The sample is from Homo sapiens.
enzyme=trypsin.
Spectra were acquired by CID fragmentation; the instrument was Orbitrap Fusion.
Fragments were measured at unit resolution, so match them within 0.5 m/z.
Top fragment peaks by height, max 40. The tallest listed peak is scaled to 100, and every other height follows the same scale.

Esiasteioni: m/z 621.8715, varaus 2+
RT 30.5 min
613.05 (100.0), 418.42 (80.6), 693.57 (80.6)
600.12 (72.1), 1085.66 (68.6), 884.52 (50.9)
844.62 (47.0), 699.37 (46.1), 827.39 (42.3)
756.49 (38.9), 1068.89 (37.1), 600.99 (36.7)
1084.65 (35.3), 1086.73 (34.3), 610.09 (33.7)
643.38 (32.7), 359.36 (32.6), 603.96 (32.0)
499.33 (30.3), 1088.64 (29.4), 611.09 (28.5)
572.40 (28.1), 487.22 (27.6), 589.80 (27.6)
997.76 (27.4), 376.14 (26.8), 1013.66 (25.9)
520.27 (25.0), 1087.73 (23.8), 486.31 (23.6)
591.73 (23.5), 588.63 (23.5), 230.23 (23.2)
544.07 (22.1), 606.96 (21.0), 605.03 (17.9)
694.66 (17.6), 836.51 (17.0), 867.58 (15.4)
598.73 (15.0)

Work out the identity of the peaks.
y4 544.07
y5 +V 643.38
y6 +L 756.49
y7 +Q 884.52
b1 +(+229.16)-E 359.36
b2 +Q 487.22
b3 +L 600.12
b4 +V 699.37
b5 +Q 827.39
b6 +K(+42.01) 997.76
b6++ 499.33
y7-NH3 867.58
a3 572.40
precursor-H2O++ 613.05
b3 iso1 600.99

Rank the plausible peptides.
(+229.16)-EQLVQK(+42.01)AR
Assignment confidence: very strong, 99%
Competing matches: none in contention

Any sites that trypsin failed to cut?
None present.

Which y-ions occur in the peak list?
y4, y5, y6 and y7.